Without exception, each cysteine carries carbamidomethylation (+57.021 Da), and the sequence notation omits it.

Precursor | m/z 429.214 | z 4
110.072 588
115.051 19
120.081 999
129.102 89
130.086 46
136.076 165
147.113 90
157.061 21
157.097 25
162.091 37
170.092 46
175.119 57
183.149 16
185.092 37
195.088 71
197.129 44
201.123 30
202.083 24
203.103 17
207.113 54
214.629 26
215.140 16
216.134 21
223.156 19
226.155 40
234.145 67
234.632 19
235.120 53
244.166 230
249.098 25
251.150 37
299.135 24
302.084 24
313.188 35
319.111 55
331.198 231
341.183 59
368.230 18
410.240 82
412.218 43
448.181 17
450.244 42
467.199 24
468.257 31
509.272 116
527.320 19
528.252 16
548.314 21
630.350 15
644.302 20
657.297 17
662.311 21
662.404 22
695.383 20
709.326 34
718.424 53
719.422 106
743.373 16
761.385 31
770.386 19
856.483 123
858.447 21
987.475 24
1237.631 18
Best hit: FSNQHLEYNIHPSK
Confidence: very strong, 99%
Other possibilities: none close
Elemental formula: C77H112N22O23 | Matched intensity: 62% | Bond coverage: 7 of 13 | Stretches of unproven order: F1-Q4, H5-E7, N9-I10
Identified fragments:
* 147.113 = y1
* 234.145 = y2
* 331.198 = y3
* 468.257 = y4
* 234.632 = y4(2+)
* 695.383 = y6
* 858.447 = y7
* 1237.631 = y10
* 129.102 = y1-18
* 130.086 = y1-17
* 216.134 = y2-18
* 313.188 = y3-18
* 157.097 = y3-18(2+)
* 450.244 = y4-18
* 207.113 = a2
* 185.092 = PS internal
* 202.083 = SN internal
* 223.156 = HL-28 internal
* 235.120 = HP internal
* 251.150 = HL internal
* 467.199 = SNQH internal
* 110.072 = immonium H
* 120.081 = immonium F
* 136.076 = immonium Y

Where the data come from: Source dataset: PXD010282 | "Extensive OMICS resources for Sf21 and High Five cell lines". Organisms in this study: Spodoptera frugiperda and Trichoplusia ni. Proteins were cut into peptides with trypsin. Note that fragments of known charge are reported as if singly charged.